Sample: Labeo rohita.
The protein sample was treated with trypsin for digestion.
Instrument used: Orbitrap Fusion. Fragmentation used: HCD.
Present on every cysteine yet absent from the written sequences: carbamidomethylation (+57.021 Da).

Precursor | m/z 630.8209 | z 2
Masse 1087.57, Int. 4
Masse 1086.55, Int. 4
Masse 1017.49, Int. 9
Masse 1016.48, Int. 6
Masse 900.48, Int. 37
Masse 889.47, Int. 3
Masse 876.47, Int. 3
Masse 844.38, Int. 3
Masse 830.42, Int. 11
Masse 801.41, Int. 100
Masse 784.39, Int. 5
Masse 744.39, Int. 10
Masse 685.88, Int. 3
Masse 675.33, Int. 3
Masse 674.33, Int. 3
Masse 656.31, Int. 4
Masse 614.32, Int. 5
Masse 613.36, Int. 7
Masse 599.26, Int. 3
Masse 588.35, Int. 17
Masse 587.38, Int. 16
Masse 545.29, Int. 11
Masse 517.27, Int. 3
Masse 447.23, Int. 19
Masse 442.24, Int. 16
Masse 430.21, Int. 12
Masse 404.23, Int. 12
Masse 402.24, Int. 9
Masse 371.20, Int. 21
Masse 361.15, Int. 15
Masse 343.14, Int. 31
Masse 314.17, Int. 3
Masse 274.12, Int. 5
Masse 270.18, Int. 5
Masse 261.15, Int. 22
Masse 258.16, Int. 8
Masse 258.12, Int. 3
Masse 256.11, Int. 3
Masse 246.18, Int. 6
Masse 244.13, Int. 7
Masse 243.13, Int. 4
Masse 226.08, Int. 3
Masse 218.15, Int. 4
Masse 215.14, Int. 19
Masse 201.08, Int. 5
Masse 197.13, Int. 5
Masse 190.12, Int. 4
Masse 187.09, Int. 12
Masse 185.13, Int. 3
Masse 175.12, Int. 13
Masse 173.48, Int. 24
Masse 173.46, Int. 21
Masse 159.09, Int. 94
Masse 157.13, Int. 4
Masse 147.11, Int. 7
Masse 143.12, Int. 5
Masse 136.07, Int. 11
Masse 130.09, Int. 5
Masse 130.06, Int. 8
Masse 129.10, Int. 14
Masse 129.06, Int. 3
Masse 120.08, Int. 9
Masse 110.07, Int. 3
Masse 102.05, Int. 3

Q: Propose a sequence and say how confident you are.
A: SSWVGLNDINR (prob. 99%)

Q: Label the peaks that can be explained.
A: {"y7+": 801.41, "immonium W": 159.09, "y8+": 900.48, "b3-H2O+": 343.14, "b3+": 361.15, "y1+": 175.12, "internal SWVG": 430.21, "y6+": 744.39, "y3+": 402.24, "internal VGL": 270.18, "y7-NH3+": 784.39, "internal SW": 274.12, "y9+": 1086.55, "y4+": 517.27, "internal SW-H2O": 256.11}

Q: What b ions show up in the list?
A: b3.